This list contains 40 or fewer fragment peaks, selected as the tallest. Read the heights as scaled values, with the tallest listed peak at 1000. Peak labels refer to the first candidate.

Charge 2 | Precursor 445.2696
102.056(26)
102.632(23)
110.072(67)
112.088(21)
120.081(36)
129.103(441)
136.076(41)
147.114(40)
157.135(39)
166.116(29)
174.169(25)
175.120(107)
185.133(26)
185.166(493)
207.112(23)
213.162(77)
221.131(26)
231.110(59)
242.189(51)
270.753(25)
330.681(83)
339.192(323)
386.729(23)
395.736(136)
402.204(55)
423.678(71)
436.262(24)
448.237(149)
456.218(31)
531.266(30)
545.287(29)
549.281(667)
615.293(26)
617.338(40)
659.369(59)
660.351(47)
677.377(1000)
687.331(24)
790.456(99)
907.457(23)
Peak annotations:
175.120,y_1
448.237,y_3
549.281,y_4
677.377,y_5
339.192,y_5 2+
790.456,y_6
395.736,y_6 2+
213.162,b_2
531.266,y_4-H2O
659.369,y_5-H2O
660.351,y_5-NH3
330.681,y_5-NH3 2+
386.729,y_6-H2O 2+
185.166,a_2
436.262,p-H2O 2+
242.189,internal IK
112.088,immonium R-NH3
Top hit: VIKTWSR
Est. probability: 99%
Competing matches: -
Chemical formula: C41H68N12O10
Calculated mass: 888.5181 Da
Precursor error: +7.3 ppm
Intensity explained: 73%
Bonds covered: 5 of 6
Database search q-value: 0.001

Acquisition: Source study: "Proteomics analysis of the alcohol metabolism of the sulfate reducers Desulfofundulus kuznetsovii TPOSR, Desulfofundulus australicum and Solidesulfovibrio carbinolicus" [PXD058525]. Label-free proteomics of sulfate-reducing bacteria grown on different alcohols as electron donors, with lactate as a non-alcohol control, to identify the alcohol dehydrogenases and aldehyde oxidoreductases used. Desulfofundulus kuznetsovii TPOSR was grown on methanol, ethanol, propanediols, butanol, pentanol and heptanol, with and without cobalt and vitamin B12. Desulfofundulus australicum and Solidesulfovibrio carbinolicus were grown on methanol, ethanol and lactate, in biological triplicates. Conditions of this sample: material: cells; genotype: wild type; treatment: electron donor: ethanol; dose: 20 mM; medium: sulfate basal medium with cobalt and vitamin B12; time: mid-exponential phase. Proteolytic enzyme: trypsin. Recorded with HCD fragmentation (instrument: Orbitrap Exploris 480).